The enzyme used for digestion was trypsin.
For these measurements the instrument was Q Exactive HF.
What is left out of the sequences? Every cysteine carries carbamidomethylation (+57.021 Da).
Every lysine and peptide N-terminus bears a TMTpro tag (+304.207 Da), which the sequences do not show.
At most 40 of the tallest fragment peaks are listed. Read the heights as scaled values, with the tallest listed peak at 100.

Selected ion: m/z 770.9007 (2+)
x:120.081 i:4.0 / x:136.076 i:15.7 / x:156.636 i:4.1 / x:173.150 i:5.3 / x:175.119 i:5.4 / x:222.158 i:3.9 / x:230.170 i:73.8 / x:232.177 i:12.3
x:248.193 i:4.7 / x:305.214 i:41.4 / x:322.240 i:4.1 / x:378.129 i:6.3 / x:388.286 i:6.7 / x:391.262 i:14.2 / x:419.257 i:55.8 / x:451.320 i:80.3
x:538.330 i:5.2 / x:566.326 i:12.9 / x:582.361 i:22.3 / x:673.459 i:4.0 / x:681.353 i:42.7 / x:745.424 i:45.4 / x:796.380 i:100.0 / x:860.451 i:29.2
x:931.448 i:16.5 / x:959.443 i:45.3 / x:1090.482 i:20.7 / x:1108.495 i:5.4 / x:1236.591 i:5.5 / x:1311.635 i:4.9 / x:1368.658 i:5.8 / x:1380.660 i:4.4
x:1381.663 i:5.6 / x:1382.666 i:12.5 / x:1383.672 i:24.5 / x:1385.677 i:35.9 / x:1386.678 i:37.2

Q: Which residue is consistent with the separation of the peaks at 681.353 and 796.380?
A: The match is aspartate (D): gap 115.027, residue mass 115.027.

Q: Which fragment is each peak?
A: 451.320 -> y1, 582.361 -> y2, 745.424 -> y3, 860.451 -> y4, 419.257 -> b1, 566.326 -> b2, 681.353 -> b3, 796.380 -> b4, 959.443 -> b5, 1090.482 -> b6, 391.262 -> a1, 538.330 -> a2, 931.448 -> a5, 378.129 -> int FDD, 120.081 -> imm(F), 136.076 -> imm(Y), 305.214 -> cleaved tag

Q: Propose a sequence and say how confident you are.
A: NFDDYMK, 0.99